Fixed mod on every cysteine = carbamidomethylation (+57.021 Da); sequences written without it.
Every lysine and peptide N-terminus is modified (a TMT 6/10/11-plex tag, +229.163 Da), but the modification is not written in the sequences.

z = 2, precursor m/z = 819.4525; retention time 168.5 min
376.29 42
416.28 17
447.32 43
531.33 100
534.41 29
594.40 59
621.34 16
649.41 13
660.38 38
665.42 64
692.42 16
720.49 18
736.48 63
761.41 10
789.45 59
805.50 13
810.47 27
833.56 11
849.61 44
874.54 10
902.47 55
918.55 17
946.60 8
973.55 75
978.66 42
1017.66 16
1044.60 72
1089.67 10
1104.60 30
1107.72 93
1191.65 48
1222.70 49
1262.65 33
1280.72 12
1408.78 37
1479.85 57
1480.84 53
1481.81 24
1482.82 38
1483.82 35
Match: WDEELAAFAK, 99%
Error: +2.3 ppm
Backbone bonds with an ion: 9 of 9
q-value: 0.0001
Species: Homo sapiens
Neutral mass: 1636.890 Da
Fragment ions: y1+ +K = 376.29 | y2+ +A = 447.32 | y3+ +F = 594.40 | y4+ +A = 665.42 | y5+ +A = 736.48 | y6+ +L = 849.61 | y7+ +E = 978.66 | y8+ +E = 1107.72 | y9+ +D = 1222.70 | b1+ +W = 416.28 | b2+ +D = 531.33 | b3+ +E = 660.38 | b4+ +E = 789.45 | b5+ +L = 902.47 | b6+ +A = 973.55 | b7+ +A = 1044.60 | b8+ +F = 1191.65 | b9+ +A = 1262.65 | y8-H2O+ = 1089.67 | a4+ = 761.41 | a5+ = 874.54 | precursor-H2O++ = 810.47

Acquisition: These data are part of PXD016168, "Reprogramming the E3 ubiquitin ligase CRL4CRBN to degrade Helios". The biological material was derived from Homo sapiens. The sample: run type: fraction series; strain: Jurkat; material: cells; health: T-cell acute lymphoblastic leukemia cell line; time: 4 hours; tmt channels: vehicle (DMSO) x3, ALV1 1 µM, ALV2 1 µM; fraction: 8. Cleavage enzyme: trypsin. Acquisition: CID on Orbitrap Fusion Lumos. Fragment tolerance: 0.5 m/z.